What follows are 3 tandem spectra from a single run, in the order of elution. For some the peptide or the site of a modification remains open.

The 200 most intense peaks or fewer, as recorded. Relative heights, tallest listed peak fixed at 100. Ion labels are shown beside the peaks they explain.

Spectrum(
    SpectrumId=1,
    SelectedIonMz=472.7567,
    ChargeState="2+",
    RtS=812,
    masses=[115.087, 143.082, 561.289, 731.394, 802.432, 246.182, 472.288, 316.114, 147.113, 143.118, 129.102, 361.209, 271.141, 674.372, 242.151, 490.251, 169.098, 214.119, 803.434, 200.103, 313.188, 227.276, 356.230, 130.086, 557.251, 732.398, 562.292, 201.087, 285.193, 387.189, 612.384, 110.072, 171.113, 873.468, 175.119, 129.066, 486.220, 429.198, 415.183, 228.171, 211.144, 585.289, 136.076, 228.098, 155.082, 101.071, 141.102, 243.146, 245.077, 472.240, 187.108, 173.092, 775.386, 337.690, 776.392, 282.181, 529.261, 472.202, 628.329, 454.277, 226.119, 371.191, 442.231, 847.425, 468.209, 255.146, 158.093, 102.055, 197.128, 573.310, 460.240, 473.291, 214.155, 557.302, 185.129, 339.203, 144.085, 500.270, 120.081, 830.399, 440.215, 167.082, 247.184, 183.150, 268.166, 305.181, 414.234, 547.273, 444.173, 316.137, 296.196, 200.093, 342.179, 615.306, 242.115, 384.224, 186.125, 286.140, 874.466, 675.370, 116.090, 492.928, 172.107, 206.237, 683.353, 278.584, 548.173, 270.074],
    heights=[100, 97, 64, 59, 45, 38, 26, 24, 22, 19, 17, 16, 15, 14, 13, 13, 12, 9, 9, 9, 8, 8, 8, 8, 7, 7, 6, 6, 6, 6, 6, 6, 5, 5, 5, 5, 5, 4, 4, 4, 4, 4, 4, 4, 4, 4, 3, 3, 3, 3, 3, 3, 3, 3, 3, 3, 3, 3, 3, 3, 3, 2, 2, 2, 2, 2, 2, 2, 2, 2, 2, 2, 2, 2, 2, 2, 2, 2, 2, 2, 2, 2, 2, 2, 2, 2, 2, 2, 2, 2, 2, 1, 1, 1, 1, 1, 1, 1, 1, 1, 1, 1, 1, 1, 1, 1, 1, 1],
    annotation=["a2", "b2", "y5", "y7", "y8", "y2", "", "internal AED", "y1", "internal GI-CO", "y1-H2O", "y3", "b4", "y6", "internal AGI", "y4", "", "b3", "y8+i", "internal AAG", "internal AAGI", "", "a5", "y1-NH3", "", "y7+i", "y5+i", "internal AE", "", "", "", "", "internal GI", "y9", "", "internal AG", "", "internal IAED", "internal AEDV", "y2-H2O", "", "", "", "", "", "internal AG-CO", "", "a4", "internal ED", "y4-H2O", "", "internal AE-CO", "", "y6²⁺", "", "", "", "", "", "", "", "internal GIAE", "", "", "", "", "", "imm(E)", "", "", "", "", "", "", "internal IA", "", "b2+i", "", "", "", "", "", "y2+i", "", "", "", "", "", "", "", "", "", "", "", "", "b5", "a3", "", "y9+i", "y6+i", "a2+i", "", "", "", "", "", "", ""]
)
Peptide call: AAAGIAEDVK
Estimated confidence: very high
Explained intensity: 78%; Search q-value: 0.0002; Precursor neutral mass: 943.499 Da

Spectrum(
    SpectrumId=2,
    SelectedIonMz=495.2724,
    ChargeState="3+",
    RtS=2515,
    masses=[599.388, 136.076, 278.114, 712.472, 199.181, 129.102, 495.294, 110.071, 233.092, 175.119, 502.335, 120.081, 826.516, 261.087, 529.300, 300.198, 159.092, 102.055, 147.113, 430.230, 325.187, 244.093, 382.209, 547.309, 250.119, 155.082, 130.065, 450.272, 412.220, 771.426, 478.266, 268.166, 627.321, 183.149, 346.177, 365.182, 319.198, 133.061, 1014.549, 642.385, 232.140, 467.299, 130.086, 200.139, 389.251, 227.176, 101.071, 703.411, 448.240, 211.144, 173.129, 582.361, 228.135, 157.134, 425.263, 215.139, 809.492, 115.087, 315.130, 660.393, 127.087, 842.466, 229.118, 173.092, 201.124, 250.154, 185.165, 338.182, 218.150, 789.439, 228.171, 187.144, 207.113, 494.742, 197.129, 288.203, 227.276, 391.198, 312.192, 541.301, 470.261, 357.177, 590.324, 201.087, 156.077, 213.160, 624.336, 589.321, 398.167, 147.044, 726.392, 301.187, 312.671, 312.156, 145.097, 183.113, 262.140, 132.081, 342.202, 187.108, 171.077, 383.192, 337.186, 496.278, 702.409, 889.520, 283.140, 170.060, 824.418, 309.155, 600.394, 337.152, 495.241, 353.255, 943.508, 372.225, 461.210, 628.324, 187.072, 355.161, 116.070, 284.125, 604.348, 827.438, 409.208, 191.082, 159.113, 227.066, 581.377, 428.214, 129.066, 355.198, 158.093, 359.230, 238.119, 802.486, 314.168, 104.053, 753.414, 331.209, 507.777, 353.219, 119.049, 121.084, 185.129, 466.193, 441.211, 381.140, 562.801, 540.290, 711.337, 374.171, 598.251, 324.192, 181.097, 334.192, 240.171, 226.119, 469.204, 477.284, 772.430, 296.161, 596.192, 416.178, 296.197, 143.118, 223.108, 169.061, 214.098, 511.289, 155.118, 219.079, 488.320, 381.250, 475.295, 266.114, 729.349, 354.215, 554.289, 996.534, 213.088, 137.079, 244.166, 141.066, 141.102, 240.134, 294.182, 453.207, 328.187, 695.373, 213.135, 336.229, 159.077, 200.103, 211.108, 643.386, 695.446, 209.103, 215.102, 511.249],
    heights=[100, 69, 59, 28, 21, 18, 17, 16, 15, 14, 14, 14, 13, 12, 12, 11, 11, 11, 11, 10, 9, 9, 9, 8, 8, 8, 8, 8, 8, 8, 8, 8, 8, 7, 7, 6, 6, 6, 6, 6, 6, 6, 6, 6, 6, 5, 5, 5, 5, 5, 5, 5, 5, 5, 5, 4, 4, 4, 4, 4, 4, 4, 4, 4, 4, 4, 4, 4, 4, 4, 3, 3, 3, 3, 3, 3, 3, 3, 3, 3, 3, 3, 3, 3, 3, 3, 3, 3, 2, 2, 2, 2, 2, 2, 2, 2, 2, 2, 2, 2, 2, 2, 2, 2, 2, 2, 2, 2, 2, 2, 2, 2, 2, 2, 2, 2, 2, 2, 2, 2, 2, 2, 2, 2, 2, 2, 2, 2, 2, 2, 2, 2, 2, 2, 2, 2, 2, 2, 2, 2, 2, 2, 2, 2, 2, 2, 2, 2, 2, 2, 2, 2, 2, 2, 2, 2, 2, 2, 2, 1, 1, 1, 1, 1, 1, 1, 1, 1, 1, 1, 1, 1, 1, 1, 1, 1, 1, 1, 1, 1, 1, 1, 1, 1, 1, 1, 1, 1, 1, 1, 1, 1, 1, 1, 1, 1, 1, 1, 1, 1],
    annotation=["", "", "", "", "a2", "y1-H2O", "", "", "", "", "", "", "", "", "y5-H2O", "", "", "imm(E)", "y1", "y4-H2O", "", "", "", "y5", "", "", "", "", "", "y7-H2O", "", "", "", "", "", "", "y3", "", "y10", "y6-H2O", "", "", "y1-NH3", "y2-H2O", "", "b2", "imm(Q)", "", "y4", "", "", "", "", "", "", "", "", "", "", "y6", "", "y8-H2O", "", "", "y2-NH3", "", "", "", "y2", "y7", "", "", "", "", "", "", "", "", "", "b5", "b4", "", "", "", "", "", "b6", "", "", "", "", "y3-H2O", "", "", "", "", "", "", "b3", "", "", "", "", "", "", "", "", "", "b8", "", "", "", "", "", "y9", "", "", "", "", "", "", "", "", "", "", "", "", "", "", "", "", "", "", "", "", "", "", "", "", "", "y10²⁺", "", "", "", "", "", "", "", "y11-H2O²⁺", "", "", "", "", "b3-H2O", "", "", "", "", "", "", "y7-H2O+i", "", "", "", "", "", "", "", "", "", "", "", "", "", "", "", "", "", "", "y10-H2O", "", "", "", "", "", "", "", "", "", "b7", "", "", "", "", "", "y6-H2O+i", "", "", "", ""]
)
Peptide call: LIDQAT(-h2o)AEIVETAK
Estimated confidence: very low
Alternative assignments: LIDQATAE(-h2o)IVETAK [very low]; LIDQATAEIVE(-h2o)TAK [very low]
Too few site-determining ions to place the modification firmly.
Precursor neutral mass: 1482.795 Da

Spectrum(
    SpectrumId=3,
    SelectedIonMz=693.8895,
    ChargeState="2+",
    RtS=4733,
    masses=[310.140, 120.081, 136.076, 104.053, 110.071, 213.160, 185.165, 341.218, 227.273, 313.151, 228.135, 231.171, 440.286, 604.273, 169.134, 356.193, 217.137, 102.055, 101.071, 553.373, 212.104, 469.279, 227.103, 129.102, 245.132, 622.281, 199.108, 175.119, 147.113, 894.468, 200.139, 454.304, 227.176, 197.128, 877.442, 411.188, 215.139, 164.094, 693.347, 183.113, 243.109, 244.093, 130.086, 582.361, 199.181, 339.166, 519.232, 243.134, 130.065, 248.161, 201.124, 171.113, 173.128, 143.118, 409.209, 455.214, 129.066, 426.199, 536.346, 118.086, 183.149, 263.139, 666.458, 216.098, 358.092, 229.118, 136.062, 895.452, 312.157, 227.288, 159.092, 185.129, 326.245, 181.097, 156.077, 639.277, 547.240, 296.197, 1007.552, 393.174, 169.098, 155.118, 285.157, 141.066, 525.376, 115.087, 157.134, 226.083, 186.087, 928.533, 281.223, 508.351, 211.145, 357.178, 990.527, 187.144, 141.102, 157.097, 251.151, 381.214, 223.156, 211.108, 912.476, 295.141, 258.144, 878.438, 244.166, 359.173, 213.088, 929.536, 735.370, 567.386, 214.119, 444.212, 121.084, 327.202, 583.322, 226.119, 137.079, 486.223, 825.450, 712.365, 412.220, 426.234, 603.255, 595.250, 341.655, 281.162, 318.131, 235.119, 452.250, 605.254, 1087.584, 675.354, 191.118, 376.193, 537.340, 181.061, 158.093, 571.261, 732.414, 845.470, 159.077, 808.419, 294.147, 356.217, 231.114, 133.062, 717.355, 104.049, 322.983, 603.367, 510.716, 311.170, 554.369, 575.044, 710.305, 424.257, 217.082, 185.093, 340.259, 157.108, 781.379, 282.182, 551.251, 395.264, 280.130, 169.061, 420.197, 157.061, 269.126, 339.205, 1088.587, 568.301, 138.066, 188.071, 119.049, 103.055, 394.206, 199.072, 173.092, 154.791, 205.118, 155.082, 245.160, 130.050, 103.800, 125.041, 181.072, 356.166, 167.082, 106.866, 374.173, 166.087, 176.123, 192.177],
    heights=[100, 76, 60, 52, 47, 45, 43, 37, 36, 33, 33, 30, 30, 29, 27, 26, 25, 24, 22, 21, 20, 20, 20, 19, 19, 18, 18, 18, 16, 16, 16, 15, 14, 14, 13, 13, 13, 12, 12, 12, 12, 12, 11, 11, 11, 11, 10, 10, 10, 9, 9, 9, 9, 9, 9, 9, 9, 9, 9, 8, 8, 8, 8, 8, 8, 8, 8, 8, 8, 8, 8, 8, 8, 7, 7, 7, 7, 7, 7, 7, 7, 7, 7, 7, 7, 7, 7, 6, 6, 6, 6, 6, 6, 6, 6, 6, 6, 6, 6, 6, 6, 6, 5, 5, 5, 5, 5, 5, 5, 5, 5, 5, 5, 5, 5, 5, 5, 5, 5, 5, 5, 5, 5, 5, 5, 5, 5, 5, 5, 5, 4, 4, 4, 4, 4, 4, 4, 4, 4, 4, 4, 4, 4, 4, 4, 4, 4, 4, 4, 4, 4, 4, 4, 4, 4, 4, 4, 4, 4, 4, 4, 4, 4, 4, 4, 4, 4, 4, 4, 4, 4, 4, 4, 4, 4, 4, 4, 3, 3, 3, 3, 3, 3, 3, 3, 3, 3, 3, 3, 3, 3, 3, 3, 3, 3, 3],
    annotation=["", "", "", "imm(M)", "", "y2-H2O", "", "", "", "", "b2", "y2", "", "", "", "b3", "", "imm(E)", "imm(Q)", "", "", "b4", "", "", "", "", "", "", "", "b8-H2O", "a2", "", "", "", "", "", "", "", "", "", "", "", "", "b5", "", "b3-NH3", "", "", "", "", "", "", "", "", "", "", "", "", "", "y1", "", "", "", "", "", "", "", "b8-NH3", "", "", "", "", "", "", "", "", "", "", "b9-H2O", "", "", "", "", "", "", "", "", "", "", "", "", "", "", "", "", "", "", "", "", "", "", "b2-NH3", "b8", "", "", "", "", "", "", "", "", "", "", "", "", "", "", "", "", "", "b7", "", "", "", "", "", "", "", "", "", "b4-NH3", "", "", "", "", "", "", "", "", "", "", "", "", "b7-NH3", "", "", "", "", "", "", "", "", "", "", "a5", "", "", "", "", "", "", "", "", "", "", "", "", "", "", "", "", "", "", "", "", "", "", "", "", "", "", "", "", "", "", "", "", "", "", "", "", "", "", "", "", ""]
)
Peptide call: INQLLNESLMLV
Estimated confidence: high
Explained intensity: 18%; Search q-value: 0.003; Precursor neutral mass: 1385.764 Da

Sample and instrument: Protein digestion was performed with trypsin. The peptide ions were fragmented by HCD.